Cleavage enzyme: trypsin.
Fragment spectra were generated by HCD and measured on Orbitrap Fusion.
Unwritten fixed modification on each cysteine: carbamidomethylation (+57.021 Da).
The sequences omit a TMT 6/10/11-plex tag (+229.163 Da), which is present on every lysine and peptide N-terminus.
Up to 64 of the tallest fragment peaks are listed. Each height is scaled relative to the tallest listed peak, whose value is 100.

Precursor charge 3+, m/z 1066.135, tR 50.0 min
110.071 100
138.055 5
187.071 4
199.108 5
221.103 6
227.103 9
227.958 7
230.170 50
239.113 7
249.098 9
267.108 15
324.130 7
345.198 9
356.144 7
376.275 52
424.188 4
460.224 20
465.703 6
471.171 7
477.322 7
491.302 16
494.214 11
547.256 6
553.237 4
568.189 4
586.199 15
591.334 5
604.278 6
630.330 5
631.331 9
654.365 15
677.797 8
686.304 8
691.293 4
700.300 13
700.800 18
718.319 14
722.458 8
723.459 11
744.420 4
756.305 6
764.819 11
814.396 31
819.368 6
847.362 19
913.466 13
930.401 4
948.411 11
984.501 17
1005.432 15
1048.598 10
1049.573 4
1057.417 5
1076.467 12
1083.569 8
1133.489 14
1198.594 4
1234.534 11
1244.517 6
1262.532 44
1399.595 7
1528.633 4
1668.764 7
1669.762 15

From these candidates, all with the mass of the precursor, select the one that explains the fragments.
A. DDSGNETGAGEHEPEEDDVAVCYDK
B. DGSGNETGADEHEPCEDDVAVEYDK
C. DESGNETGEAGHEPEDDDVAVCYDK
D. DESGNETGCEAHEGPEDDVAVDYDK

Candidate A: DDSGNETGAGEHEPEEDDVAVCYDK.

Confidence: 99%
Peak annotations: imm(H) (110.07); y1 (376.28); tag ion (230.17); b11 (1262.53); y4 (814.40); b2 (460.22); b6 (847.36); b12++ 13C (700.80); y6 (984.50); y2 (491.30); b8 (1005.43); int(EH) (267.11); int(PEEDD) (586.20); y3 (654.37); b10 (1133.49); b5 (718.32); y5 (913.47); b12++ (700.30); b9 (1076.47); b7 (948.41); a11 (1234.53); b13++ (764.82); b1 (345.20); int(EP) (227.10); int(EH-H2O) (249.10); y7 (1083.57); int(PEED) (471.17); int(GEH) (324.13); int(EH-CO) (239.11); int(EPE) (356.14); y12 (1668.76); b12 (1399.60); b4 (604.28); a6 (819.37); b13-NH3++ (756.31); b3 (547.26); b11-H2O (1244.52); b18++ (1057.42); int(EP-CO) (199.11); y8 (1198.59); b13 (1528.63); int(GE) (187.07); b7-H2O (930.40); b12-H2O++ (691.29)